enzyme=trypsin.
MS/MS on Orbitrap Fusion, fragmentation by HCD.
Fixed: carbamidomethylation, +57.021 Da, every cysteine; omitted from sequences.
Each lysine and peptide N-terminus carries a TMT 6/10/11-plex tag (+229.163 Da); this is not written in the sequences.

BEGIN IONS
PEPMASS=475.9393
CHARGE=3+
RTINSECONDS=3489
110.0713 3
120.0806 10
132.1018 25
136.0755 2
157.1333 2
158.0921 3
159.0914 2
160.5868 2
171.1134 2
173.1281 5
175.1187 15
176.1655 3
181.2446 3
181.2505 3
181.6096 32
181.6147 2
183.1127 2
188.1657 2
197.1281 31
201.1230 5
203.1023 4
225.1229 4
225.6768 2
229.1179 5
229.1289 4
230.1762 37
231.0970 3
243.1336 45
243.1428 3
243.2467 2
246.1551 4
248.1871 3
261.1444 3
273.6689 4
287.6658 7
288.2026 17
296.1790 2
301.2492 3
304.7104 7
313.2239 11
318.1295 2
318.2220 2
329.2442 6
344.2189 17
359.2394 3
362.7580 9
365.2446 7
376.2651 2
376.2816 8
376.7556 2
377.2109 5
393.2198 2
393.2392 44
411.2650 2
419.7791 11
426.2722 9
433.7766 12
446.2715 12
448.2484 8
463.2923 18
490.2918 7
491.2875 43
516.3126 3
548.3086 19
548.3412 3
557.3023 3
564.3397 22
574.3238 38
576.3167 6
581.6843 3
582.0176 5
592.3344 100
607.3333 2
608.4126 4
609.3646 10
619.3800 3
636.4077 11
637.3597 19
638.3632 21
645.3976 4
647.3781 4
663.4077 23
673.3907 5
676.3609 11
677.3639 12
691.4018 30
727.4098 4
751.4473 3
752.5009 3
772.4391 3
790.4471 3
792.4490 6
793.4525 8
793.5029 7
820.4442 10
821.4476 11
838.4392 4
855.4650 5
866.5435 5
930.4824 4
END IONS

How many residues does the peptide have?
It has 10 residues.

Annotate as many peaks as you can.
y1 at 175.1187 | y2 at 246.1551 | y3 at 359.2394 | y4 at 446.2715 | y6 at 676.3609 | b3 at 637.3597 | y1-NH3 at 158.0921 | y2-NH3 at 229.1289 | y5-H2O at 557.3023 | a3 at 609.3646 | Imm-F at 120.0806 | Imm-Y at 136.0755

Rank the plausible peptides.
YPFLTESLAR
Match confidence: 99%

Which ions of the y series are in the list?
y1, y2, y3, y4 and y6.

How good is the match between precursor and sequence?
That is an error of +6.6 ppm, since the calculated m/z is 475.9362.

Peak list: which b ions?
b3.